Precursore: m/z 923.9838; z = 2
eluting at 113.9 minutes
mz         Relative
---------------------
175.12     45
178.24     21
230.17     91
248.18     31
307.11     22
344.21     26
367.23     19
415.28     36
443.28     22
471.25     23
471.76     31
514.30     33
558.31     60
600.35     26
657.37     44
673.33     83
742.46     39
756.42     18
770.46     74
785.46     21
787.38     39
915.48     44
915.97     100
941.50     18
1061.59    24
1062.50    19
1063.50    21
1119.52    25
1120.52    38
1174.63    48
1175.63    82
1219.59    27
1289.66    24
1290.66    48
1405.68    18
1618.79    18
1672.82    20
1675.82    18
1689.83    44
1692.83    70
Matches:
1. [TMT6plex]-GGVN[Deamidated]DNFQGVLQNVR	0.99
Formula: C76[13C]4H128N23[15N]O26
Theoretical neutral mass: 1845.9536 Da
Share of listed intensity explained: 37%
Protein match: Thrombospondin 1 (THBS1, A0ABI7YQD1)
Peak labels:
- intact tag, 230.17
- b5, 673.33
- b4, 558.31
- y10, 1174.63
- y1, 175.12
- b6, 787.38
- a3, 415.28
- b2, 344.21
- b9, 1119.52
- y11, 1289.66
- b3, 443.28
- b8 13C, 1063.50
- y7, 785.46
- b8, 1062.50

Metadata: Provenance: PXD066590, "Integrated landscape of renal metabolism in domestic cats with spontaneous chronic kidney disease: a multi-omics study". Species sampled: Felis catus. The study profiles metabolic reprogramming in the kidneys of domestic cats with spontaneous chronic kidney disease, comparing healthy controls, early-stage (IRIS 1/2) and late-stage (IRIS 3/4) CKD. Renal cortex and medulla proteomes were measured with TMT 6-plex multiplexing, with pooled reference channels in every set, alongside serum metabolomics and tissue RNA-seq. Conditions of this sample: material: kidney cortex. Enzymatic digestion was performed using trypsin. Acquisition instrument: Orbitrap Fusion Lumos.